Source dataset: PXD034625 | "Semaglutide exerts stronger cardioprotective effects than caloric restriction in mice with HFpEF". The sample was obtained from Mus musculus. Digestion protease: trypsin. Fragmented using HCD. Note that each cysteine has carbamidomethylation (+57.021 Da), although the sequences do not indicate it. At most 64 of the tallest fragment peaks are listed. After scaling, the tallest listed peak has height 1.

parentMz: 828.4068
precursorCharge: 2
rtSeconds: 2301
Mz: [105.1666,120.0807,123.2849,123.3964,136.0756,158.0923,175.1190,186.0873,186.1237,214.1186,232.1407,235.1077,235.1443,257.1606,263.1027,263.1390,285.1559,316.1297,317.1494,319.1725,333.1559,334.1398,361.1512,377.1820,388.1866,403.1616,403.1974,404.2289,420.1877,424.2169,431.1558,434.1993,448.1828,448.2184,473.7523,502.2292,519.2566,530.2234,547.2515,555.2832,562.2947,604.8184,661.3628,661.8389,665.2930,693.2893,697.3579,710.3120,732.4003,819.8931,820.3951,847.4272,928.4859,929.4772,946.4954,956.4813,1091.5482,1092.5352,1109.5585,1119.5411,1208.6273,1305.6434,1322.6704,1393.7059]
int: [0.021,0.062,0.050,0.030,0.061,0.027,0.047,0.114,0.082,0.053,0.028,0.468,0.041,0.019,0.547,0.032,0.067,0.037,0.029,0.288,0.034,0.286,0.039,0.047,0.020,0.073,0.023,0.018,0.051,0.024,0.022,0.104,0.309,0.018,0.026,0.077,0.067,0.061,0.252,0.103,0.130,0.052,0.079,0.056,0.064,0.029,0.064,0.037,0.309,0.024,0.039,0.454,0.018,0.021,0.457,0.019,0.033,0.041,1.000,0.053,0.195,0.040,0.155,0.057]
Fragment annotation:
120.0807	immonium F
136.0756	immonium Y
158.0923	y1-NH3
175.1190	y1
186.0873	int. AN
186.1237	int. NV-CO
214.1186	int. NV
232.1407	y2
235.1077	a2
235.1443	int. VY-CO
263.1027	b2
263.1390	int. VY
285.1559	int. ANV
316.1297	b3-H2O
319.1725	y3
333.1559	int. FAN
334.1398	b3
377.1820	int. NVY
420.1877	a4
424.2169	y8(2+)
431.1558	b4-NH3
434.1993	y4
448.1828	b4
448.2184	int. ANVY
473.7523	y9(2+)
519.2566	a5
530.2234	b5-NH3
547.2515	b5
555.2832	y10(2+)
562.2947	y5
604.8184	y11(2+)
661.3628	y6
661.8389	y12(2+)
693.2893	b6-NH3
697.3579	y13(2+)
710.3120	b6
732.4003	y7
819.8931	parent-NH3(2+)
820.3951	parent-NH3(2+) 13C
847.4272	y8
928.4859	y9-H2O
929.4772	y9-NH3
946.4954	y9
1091.5482	y10-H2O
1092.5352	y10-NH3
1109.5585	y10
1208.6273	y11
1305.6434	y12-NH3
1322.6704	y12
1393.7059	y13
What it could be:
  DFANVYVDAVKDSGR (confidence 0.99)
Chemical formula: C72H110N20O25
Calculated monoisotopic mass: 1654.7951 Da
Precursor error: +2.4 ppm
Bond coverage: 13 of 14
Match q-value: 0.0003
Organism: Mus musculus
Precursor neutral mass: 1654.799 Da
Residues the ladder does not order: D1-F2